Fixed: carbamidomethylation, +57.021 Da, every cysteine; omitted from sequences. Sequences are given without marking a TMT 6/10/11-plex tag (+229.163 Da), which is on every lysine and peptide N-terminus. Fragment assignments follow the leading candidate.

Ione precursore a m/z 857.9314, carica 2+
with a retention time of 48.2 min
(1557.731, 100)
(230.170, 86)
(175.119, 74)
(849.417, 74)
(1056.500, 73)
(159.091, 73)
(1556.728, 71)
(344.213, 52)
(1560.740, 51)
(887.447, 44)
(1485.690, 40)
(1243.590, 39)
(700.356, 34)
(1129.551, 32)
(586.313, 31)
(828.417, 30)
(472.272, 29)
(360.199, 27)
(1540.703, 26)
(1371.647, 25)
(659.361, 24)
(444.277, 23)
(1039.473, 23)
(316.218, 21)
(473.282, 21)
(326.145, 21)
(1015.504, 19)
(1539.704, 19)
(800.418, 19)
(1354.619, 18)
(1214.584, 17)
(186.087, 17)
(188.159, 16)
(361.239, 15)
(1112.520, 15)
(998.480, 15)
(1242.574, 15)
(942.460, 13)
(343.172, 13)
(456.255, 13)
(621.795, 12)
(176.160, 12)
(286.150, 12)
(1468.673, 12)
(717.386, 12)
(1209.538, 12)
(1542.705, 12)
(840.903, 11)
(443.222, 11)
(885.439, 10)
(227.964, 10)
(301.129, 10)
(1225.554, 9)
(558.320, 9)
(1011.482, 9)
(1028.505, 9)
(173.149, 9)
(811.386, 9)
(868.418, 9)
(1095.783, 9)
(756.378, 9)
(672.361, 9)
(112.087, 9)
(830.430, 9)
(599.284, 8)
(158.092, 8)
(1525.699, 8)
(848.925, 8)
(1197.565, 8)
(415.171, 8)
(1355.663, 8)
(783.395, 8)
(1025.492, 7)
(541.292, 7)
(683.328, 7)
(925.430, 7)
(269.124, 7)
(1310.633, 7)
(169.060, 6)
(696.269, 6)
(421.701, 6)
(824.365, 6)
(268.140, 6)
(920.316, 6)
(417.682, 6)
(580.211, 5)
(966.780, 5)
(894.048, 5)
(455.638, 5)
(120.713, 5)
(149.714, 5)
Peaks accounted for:
175.119: y1
360.199: y3
473.282: y4
659.361: y5
830.430: y7
887.447: y8
1015.504: y9
1129.551: y10
1243.590: y11
1371.647: y12
344.213: b1
472.272: b2
586.313: b3
700.356: b4
828.417: b5
885.439: b6
942.460: b7
1056.500: b8
1242.574: b9
1355.663: b10
158.092: y1-NH3
286.150: y2-NH3
343.172: y3-NH3
456.255: y4-NH3
756.378: y6-NH3
998.480: y9-NH3
1112.520: y10-NH3
1354.619: y12-NH3
683.328: b4-NH3
811.386: b5-NH3
868.418: b6-NH3
925.430: b7-NH3
1039.473: b8-NH3
1225.554: b9-NH3
316.218: a1
444.277: a2
558.320: a3
672.361: a4
800.418: a5
1028.505: a8
1214.584: a9
848.925: precursor-H2O++
849.417: precursor-NH3++
186.087: internal QG
301.129: internal NW
415.171: internal GGNW
112.087: imm. R-NH3
159.091: imm. W
230.170: intact tag
Peptide matches: {"NQNNQGGNWLGQR": "confident, 99%"}
Monoisotopic mass: 1713.8498 Da
Error: -0.9 ppm
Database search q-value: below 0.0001
Protein: Eukaryotic translation initiation factor 3 subunit C (eIF3c, A1ZAX1)
Location: 864-876
Taxon: Drosophila melanogaster
Neutral mass: 1713.848 Da

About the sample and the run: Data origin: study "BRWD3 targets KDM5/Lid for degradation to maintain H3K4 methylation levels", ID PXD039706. The sample was prepared from Drosophila melanogaster. Experimental condition: material: embryos; time: 18-24 h after egg laying; extract: anti-HA immunoprecipitation; mixed conditions: BRWD3-HA IP and Oregon-R control IP, 3 replicates each. Digestion enzyme: trypsin. Instrument and fragmentation method: Orbitrap Fusion, HCD.